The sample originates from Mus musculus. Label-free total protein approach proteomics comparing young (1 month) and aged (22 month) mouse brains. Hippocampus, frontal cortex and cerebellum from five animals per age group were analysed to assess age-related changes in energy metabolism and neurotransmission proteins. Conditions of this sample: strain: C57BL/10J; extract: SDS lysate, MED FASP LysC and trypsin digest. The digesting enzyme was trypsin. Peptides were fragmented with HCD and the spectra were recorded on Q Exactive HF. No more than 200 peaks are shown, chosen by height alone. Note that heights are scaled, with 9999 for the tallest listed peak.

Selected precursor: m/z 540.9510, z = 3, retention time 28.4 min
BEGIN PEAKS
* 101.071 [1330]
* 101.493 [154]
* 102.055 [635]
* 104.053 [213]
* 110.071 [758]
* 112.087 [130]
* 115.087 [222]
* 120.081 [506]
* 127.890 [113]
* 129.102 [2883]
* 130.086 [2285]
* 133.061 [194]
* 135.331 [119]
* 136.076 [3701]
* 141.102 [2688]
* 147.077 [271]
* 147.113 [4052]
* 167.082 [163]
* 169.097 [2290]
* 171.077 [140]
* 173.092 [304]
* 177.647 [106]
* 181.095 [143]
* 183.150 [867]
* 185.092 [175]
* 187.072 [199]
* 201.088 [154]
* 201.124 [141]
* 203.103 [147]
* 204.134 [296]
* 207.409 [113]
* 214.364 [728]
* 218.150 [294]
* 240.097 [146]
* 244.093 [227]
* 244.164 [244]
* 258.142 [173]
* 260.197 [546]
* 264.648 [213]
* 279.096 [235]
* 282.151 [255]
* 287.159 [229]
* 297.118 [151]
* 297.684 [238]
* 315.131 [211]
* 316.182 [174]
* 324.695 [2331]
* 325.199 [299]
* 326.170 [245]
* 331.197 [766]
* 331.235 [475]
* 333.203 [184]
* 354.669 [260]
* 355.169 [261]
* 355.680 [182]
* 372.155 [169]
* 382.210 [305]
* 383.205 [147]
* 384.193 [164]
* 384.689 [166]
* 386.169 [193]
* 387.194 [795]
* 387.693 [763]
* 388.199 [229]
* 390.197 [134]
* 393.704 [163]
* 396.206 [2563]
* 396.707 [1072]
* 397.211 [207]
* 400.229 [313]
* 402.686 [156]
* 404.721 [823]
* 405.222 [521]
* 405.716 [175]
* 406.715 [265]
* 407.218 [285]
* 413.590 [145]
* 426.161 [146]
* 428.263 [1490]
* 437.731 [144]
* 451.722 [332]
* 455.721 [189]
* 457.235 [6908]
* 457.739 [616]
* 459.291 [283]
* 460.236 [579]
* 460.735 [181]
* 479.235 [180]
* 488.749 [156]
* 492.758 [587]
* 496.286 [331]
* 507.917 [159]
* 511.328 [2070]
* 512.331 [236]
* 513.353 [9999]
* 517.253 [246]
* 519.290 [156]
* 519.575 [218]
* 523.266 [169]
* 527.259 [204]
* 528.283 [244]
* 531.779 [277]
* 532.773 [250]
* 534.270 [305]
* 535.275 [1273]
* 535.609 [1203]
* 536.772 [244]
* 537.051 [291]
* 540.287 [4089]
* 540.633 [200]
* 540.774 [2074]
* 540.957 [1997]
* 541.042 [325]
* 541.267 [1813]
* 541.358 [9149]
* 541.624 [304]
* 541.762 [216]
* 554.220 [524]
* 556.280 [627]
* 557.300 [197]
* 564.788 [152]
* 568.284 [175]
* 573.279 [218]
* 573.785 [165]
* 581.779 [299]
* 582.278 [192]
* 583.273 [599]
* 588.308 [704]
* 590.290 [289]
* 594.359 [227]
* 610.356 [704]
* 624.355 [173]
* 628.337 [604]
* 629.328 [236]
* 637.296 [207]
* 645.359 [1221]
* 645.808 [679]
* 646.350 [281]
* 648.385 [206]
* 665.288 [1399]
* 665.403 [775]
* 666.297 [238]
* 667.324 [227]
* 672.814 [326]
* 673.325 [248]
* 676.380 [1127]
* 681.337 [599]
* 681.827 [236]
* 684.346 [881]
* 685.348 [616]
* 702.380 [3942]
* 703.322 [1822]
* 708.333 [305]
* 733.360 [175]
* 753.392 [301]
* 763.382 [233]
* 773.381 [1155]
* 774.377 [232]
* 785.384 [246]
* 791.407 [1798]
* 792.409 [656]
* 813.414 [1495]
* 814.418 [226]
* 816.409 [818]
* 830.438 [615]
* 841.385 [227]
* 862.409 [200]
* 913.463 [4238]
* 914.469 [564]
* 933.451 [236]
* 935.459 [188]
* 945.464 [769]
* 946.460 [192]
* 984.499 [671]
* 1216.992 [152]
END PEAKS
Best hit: KRDIYDQGGEQAIK, secure, 99%
Modified residues: none
Molecular formula: C69H113N21O24
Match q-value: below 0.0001
Protein's organism: Mus musculus
Stretches of unproven order: K1-D3, I4-Y5
Fragment annotation: 147.113 y1; 260.197 y2; 331.235 y3; 459.291 y4; 645.359 y6; 702.380 y7; 830.438 y8; 945.464 y9; 400.229 b3; 676.380 b5; 791.407 b6; 396.206 b6(2+); 460.236 b7(2+); 488.749 b8(2+); 517.253 b9(2+); 581.779 b10(2+); 645.808 b11(2+); 129.102 y1-H2O; 130.086 y1-NH3; 628.337 y6-NH3; 813.414 y8-NH3; 406.715 y8-H2O(2+); 383.205 b3-NH3; 496.286 b4-NH3; 451.722 b7-NH3(2+); 637.296 b11-NH3(2+); 672.814 b12-NH3(2+); 648.385 a5; 535.275 precursor-NH3(3+); 244.093 internal GGE; 297.118 internal GEQ-H2O; 315.131 internal GEQ; 386.169 internal GEQA; 101.071 Imm-Q; 102.055 Imm-E; 112.087 Imm-R-NH3; 136.076 Imm-Y; 396.707 b6(2+) M+1; 397.211 b6(2+) M+2; 460.735 b7(2+) M+1; 535.609 precursor-NH3(3+) M+1; 582.278 b10(2+) M+1; 792.409 b6 M+1; 814.418 y8-NH3 M+1; 946.460 y9 M+1